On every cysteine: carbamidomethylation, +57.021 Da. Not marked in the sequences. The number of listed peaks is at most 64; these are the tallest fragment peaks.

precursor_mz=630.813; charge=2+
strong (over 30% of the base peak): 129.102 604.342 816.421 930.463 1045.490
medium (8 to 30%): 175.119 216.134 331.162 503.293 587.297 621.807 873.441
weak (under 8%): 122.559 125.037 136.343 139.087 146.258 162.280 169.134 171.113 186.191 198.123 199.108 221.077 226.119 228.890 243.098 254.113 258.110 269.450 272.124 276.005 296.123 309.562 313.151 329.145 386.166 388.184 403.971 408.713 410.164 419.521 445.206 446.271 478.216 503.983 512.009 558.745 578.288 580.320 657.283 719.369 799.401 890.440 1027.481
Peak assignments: 175.119 y1 +R, 446.271 y4 +GTL, 503.293 y5 +G, 604.342 y6 +T, 719.369 y7 +D, 816.421 y8 +P, 408.713 y8 2+, 873.441 y9 +G, 930.463 y10 +G, 1045.490 y11 +D, 587.297 y12 2+ +K, 216.134 b2 +SK, 331.162 b3 +D, 388.184 b4 +G, 445.206 b5 +G, 657.283 b7 +PD, 329.145 b7 2+, 799.401 y8-NH3, 1027.481 y11-H2O, 578.288 y12-H2O 2+, 198.123 b2-H2O, 199.108 b2-NH3, 313.151 b3-H2O, 621.807 prec-H2O 2+
Proposed peptides:
#1 SKDGGPDTGGTLR (0.99)
Calculated mass: 1259.6106 Da
Bond coverage: 10 of 12
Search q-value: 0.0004
Precursor neutral mass: 1259.611 Da

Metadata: Peptides were generated by digestion with trypsin. The mass spectrometer was Orbitrap Fusion.